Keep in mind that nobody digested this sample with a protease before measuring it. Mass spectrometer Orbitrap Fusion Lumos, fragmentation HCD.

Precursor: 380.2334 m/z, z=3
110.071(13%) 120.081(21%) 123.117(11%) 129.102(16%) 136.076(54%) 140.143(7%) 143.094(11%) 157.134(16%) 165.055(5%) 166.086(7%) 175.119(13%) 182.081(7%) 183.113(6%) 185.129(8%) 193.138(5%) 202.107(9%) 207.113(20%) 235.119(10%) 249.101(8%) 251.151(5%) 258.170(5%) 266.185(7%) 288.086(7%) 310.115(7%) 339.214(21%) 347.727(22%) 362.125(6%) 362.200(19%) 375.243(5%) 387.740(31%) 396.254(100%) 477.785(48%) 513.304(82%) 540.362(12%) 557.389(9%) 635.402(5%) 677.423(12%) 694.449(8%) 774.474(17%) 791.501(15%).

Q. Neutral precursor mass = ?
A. 1137.678 Da [(m/z − 1.00728) × 3].

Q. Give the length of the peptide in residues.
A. Residue count: 9.

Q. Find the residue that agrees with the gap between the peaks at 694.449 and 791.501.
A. Observed difference: 97.052. Matching residue: proline (P). Residue mass: 97.053.

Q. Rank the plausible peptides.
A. IAYPHLRIR (almost certain)

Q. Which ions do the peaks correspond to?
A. y1 at 175.119; y4 at 557.389; y5 at 694.449; y5^2+ at 347.727; y6 at 791.501; y6^2+ at 396.254; y7^2+ at 477.785; y8^2+ at 513.304; b2 at 185.129; y4-NH3 at 540.362; y5-NH3 at 677.423; y5-NH3^2+ at 339.214; y6-NH3 at 774.474; y6-NH3^2+ at 387.740; a2 at 157.134; internal PH at 235.119; internal HL at 251.151; immonium H at 110.071; immonium Y at 136.076

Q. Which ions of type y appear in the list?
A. y1, y4, y5, y6, y7 and y8.

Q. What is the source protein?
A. Cytochrome c oxidase subunit 6A1, mitochondrial (COX6A1, P12074), residues 72 to 80.

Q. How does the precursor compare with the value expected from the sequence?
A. We calculate m/z 380.2330, so the error is +1.1 ppm.

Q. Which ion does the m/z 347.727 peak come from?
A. Ion y5^2+ is the peak at m/z 347.727: the last 5 residues (HLRIR), charge 2+.